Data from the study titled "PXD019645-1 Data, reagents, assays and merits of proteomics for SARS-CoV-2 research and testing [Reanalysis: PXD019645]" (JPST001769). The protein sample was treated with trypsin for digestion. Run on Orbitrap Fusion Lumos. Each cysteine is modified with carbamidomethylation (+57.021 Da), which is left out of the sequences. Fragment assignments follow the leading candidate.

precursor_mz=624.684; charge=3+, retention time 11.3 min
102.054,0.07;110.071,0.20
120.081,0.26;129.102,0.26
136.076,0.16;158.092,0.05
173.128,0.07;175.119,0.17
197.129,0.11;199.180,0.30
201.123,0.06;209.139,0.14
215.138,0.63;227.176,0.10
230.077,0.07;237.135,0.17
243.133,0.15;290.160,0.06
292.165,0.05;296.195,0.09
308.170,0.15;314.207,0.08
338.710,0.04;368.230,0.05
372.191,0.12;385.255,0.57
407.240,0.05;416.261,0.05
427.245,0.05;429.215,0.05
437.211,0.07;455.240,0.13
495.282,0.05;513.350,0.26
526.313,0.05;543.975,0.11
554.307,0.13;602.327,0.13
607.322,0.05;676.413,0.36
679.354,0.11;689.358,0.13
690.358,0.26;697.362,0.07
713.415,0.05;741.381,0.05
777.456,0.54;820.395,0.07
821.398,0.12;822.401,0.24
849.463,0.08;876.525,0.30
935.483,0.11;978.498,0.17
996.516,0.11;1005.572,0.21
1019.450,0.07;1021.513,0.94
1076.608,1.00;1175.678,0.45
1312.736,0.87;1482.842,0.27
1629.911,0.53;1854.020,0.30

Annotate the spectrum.
  175.12 y1 +R
  385.26 y3 +PL
  513.35 y4 +K
  676.41 y5 +Y
  338.71 y5++
  777.46 y6 +T
  876.53 y7 +V
  1005.57 y8 +E
  1076.61 y9 +A
  1175.68 y10 +V
  1312.74 y11 +H
  713.42 y12++ +I
  1482.84 y13 +G
  1629.91 y14 +F
  543.98 y14+++
  243.13 b2 +EL
  697.36 b6
  996.52 b9 +VAE
  849.46 b15++
  158.09 y1-NH3
  368.23 y3-NH3
  372.19 b3-H2O
  429.22 b4-H2O
  679.35 b6-H2O
  978.50 b9-H2O
  102.05 a1
  215.14 a2
  173.13 internal-VT-CO
  201.12 internal-VT
  209.14 internal-HV-CO
  237.14 internal-HV
  292.17 internal-YK
  308.17 internal-GIH
  407.24 internal-GIHV
  437.21 internal-HVAE
  455.24 internal-FGIH
  110.07 imm. H
  120.08 imm. F
  136.08 imm. Y

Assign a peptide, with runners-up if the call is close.
ELFGIHVAEVTYKPLR
ID confidence: secure